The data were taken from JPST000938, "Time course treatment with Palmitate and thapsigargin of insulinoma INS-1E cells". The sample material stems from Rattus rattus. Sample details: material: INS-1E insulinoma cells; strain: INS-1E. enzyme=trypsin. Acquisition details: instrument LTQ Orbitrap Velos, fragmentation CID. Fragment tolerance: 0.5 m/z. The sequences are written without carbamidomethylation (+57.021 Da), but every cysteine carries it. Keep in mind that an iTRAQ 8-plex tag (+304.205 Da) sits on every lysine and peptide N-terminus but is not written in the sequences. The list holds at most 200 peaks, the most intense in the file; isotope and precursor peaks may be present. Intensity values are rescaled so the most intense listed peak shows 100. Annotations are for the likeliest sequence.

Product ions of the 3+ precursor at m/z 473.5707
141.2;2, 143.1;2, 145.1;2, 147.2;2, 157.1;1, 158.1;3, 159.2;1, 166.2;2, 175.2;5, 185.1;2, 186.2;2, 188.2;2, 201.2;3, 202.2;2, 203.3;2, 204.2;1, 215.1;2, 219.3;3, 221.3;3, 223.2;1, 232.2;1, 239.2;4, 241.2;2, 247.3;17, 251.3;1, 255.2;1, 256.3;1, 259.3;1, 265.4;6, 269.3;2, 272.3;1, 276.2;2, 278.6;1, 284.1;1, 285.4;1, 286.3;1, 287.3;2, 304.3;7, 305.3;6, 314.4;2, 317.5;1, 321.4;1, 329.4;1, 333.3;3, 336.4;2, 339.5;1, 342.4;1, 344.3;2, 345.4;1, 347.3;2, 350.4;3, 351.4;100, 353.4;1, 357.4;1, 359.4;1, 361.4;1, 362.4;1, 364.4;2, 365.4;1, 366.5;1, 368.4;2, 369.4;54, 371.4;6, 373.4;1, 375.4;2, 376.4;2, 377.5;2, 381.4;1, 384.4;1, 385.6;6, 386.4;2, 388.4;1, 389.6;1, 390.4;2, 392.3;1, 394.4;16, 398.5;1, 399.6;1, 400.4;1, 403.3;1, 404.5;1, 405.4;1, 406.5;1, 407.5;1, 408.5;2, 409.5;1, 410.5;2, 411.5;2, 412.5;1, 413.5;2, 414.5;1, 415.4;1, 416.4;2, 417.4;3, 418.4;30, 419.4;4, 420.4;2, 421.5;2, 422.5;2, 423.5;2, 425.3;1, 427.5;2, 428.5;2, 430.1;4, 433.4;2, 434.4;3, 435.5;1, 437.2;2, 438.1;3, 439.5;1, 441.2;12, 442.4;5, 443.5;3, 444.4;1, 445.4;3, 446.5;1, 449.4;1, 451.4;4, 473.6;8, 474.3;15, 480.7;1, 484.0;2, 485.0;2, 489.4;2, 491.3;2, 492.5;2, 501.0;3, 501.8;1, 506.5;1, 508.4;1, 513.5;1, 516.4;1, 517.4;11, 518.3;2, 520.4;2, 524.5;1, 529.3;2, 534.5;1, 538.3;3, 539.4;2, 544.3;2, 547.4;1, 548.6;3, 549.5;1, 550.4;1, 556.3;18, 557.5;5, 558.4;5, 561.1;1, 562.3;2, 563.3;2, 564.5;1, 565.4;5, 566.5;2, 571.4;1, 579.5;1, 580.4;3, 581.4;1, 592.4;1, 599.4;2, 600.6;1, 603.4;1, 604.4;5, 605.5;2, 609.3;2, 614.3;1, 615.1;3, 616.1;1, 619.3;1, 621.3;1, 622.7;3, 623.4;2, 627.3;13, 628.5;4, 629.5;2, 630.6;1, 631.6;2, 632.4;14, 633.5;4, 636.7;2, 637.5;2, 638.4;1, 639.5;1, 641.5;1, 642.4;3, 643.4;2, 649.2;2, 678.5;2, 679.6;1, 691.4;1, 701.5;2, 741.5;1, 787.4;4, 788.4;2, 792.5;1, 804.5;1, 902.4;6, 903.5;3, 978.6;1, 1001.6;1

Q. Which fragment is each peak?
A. 158.1 [y1-NH3], 175.2 [y1], 390.4 [a1], 394.4 [y6++], 418.4 [b1], 419.4 [b1 M+1], 441.2 [y3], 442.4 [y3 M+1], 517.4 [b2], 518.3 [b2 M+1], 556.3 [y4], 557.5 [y4 M+1], 604.4 [a3], 627.3 [y5], 628.5 [y5 M+1], 632.4 [b3], 633.5 [b3 M+1], 787.4 [y6], 788.4 [y6 M+1], 902.4 [y7], 903.5 [y7 M+1]

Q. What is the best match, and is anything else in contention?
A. LVDCADHER, almost certain, 99%

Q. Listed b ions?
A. b1, b2 and b3.